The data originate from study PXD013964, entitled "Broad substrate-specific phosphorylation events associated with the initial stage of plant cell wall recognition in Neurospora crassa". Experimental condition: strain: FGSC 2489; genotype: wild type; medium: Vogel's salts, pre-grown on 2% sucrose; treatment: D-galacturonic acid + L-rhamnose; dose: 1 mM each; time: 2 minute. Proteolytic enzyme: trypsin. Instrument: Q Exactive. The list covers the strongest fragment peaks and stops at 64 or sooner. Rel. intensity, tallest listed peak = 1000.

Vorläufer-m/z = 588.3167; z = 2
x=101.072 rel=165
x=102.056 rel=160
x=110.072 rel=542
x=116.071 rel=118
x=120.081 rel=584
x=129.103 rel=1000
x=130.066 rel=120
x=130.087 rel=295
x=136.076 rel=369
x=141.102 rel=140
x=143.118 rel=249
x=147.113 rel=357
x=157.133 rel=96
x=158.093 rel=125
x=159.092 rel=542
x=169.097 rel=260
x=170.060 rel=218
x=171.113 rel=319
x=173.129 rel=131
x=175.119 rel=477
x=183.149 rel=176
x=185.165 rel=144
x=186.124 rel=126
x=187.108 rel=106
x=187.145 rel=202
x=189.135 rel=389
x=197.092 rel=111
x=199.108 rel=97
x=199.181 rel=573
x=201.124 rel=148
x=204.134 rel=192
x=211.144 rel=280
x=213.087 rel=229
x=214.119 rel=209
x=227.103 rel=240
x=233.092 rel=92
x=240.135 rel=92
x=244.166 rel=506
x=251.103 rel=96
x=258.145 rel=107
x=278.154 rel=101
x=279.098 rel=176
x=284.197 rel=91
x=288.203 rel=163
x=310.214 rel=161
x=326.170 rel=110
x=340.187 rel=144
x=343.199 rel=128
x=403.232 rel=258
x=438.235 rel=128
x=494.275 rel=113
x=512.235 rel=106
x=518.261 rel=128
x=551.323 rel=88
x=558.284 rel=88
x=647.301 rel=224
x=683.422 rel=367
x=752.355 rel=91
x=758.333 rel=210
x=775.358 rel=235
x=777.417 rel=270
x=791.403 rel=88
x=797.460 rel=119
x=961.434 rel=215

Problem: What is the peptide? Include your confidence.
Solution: IIGDPELYQK, probability 0.98

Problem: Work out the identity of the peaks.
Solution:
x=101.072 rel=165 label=Imm-Q
x=102.056 rel=160 label=Imm-E
x=110.072 rel=542 label=unknown
x=116.071 rel=118 label=unknown
x=120.081 rel=584 label=unknown
x=129.103 rel=1000 label=y1-H2O
x=130.066 rel=120 label=unknown
x=130.087 rel=295 label=y1-NH3
x=136.076 rel=369 label=Imm-Y
x=141.102 rel=140 label=unknown
x=143.118 rel=249 label=unknown
x=147.113 rel=357 label=y1
x=157.133 rel=96 label=unknown
x=158.093 rel=125 label=unknown
x=159.092 rel=542 label=unknown
x=169.097 rel=260 label=unknown
x=170.060 rel=218 label=unknown
x=171.113 rel=319 label=unknown
x=173.129 rel=131 label=unknown
x=175.119 rel=477 label=unknown
x=183.149 rel=176 label=unknown
x=185.165 rel=144 label=unknown
x=186.124 rel=126 label=unknown
x=187.108 rel=106 label=unknown
x=187.145 rel=202 label=unknown
x=189.135 rel=389 label=unknown
x=197.092 rel=111 label=unknown
x=199.108 rel=97 label=unknown
x=199.181 rel=573 label=a2
x=201.124 rel=148 label=unknown
x=204.134 rel=192 label=unknown
x=211.144 rel=280 label=unknown
x=213.087 rel=229 label=unknown
x=214.119 rel=209 label=unknown
x=227.103 rel=240 label=unknown
x=233.092 rel=92 label=unknown
x=240.135 rel=92 label=unknown
x=244.166 rel=506 label=unknown
x=251.103 rel=96 label=unknown
x=258.145 rel=107 label=y2-NH3
x=278.154 rel=101 label=unknown
x=279.098 rel=176 label=unknown
x=284.197 rel=91 label=b3
x=288.203 rel=163 label=unknown
x=310.214 rel=161 label=unknown
x=326.170 rel=110 label=unknown
x=340.187 rel=144 label=unknown
x=343.199 rel=128 label=unknown
x=403.232 rel=258 label=unknown
x=438.235 rel=128 label=y3
x=494.275 rel=113 label=unknown
x=512.235 rel=106 label=unknown
x=518.261 rel=128 label=unknown
x=551.323 rel=88 label=y4
x=558.284 rel=88 label=unknown
x=647.301 rel=224 label=unknown
x=683.422 rel=367 label=unknown
x=752.355 rel=91 label=unknown
x=758.333 rel=210 label=unknown
x=775.358 rel=235 label=unknown
x=777.417 rel=270 label=y6
x=791.403 rel=88 label=unknown
x=797.460 rel=119 label=unknown
x=961.434 rel=215 label=unknown

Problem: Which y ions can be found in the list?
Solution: y1, y3, y4 and y6.

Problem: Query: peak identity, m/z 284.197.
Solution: m/z: 284.197 | Ion: b3 | Description: the first 3 residues (IIG), charge 1+

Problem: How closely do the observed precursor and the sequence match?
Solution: The calculated value is m/z 588.3190, and the resulting error is -3.9 ppm.

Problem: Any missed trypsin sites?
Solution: None were missed.